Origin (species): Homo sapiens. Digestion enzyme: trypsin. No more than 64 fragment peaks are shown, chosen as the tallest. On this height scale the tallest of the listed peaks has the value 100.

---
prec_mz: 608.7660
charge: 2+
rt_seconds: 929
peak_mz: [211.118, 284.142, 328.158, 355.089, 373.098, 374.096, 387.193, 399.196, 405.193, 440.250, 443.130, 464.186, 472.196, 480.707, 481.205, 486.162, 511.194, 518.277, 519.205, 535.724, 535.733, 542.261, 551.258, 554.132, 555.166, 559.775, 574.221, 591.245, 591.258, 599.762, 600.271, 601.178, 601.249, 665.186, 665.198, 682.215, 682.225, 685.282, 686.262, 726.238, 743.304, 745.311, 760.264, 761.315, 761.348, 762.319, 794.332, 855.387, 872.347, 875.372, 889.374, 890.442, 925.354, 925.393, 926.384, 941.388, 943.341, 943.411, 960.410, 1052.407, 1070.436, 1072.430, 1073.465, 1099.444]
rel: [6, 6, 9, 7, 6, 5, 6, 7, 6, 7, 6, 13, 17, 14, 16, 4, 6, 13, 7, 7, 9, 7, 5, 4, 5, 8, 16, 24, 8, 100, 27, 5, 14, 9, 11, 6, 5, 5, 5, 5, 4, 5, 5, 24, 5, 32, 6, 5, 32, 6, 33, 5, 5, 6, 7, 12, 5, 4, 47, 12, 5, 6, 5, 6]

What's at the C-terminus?
Lysine (K).

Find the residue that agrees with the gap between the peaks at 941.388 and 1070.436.
Gap 129.048: glutamate (E), residue mass 129.043.

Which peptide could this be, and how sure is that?
QQAQY[+79.9663]LEEK - firm, 99%

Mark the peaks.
{"405.19": "y3", "518.28": "y4", "761.32": "y5", "889.37": "y6", "960.41": "y7", "480.71": "y7++", "328.16": "b3", "941.39": "b7", "1070.44": "b8", "387.19": "y3-H2O", "743.30": "y5-H2O", "872.35": "y6-NH3", "472.20": "y7-NH3++", "535.73": "y8-H2O++", "682.23": "b5-NH3", "794.33": "b6-H2O", "1052.41": "b8-H2O", "559.78": "precursor-H3PO4++", "599.76": "precursor-H2O++", "486.16": "internal Y[+79.9663]LE", "481.21": "y7++ 13C"}